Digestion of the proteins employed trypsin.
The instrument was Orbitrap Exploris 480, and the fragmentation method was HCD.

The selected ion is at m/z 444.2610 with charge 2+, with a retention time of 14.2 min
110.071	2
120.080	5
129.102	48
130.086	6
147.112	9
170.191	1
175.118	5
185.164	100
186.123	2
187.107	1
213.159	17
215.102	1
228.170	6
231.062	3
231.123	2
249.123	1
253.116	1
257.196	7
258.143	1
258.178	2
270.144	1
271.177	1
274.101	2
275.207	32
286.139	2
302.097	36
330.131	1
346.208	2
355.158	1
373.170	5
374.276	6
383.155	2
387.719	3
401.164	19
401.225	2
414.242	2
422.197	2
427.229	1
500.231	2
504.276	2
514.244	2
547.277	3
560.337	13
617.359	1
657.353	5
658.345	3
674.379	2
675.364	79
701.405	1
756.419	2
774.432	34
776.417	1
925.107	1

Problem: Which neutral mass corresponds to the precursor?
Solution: 886.507 Da, found by subtracting 1.00728 from the m/z and multiplying the difference by 2.

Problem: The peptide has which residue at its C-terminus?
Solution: It is lysine (K).

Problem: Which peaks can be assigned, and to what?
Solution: 129.10 [y_1-H2O], 130.09 [y_1-NH3], 147.11 [y_1], 185.16 [a_2], 187.11 [int. VD-CO], 213.16 [b_2], 215.10 [int. VD], 228.17 [int. VK], 231.06 [int. DD], 257.20 [y_2-H2O], 258.18 [y_2-NH3], 275.21 [y_2], 286.14 [int. DAV], 302.10 [int. DDA], 330.13 [int. VDD], 374.28 [y_3], 387.72 [y_7++], 401.16 [int. VDDA], 514.24 [b_5], 560.34 [y_5], 657.35 [y_6-H2O], 675.36 [y_6], 756.42 [y_7-H2O], 774.43 [y_7]

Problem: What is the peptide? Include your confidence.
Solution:
#1 LVDDAVKK, 99%

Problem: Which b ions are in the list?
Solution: b2 and b5.

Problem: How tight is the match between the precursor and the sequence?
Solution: Error -5.6 ppm vs. calculated m/z 444.2635.